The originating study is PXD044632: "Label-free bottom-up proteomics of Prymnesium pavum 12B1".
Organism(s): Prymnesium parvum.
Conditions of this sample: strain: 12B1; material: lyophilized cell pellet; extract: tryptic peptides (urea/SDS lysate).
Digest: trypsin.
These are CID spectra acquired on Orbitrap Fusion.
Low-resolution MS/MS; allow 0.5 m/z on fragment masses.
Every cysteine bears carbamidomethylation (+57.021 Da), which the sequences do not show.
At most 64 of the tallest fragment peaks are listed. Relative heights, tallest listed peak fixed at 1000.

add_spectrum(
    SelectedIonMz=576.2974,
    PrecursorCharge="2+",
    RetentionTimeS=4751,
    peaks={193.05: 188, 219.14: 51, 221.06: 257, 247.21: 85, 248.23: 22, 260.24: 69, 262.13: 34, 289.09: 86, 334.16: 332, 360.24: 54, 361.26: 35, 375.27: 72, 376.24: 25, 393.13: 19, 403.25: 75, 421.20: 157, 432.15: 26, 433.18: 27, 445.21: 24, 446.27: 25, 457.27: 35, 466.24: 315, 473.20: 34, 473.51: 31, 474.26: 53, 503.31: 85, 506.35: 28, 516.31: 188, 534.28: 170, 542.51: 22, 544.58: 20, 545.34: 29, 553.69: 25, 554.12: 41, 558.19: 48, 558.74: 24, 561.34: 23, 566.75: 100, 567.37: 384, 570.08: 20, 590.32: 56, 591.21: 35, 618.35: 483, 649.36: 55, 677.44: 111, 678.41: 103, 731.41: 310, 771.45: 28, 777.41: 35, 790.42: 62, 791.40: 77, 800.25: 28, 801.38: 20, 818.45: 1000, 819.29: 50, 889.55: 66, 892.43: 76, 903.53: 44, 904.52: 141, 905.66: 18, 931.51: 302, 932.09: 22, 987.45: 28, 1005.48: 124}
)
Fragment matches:
m/z 260.24: y2 +LK
m/z 375.27: y3 +D
m/z 503.31: y4 +Q
m/z 618.35: y5 +D
m/z 731.41: y6 +L
m/z 818.45: y7 +S
m/z 931.51: y8 +L
m/z 466.24: y8^2
m/z 221.06: b2 +GY
m/z 334.16: b3 +L
m/z 421.20: b4 +S
m/z 534.28: b5 +L
m/z 649.36: b6 +D
m/z 777.41: b7 +Q
m/z 892.43: b8 +D
m/z 1005.48: b9 +L
m/z 403.25: b4-18
m/z 516.31: b5-18
m/z 987.45: b9-18
m/z 193.05: a2
m/z 506.35: a5
m/z 567.37: precursor-18^2
m/z 376.24: y3 isotope
m/z 819.29: y7 isotope
Top hit: GYLSLDQDLK
Probability: 0.99
Close rivals: none in contention
Molecular formula: C51H82N12O18
Precursor mass error: -5.9 ppm
Share of listed intensity explained: 73%
Cleavages seen: 8 of 9
From protein: Uncharacterized protein (AB1Y20_011271, A0AB34IPY8)
Residues: 162-171
Protein's organism: Prymnesium parvum
Measured neutral mass: 1150.580 Da
Order taken from the database: G1-Y2